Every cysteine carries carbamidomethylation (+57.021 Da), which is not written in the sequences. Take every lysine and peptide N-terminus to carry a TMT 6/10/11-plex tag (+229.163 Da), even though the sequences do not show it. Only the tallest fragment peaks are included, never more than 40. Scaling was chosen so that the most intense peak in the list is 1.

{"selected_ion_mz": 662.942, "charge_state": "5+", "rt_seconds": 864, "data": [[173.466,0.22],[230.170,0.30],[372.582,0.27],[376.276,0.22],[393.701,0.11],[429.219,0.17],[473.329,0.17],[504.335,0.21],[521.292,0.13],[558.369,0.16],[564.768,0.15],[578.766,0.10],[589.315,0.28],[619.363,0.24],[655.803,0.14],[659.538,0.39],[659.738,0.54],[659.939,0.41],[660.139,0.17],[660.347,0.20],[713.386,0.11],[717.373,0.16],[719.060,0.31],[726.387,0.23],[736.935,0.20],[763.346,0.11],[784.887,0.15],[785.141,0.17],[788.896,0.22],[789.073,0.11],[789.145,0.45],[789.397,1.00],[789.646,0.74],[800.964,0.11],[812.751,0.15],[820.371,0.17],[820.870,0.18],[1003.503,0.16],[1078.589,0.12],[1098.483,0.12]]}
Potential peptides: not identified

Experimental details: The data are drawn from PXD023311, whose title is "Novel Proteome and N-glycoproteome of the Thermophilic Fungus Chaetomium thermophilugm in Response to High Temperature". The sample was obtained from Thermochaetoides thermophila. Conditions of this sample: strain: CGMCC 3.17990; material: mycelium; medium: CCM medium; time: 3 days growth; temperature: 30, 50 and 55 °C mixed in one TMT set; fraction: 4. The proteins underwent trypsin digestion. The measurements used Q Exactive Plus as the mass spectrometer and HCD for fragmentation.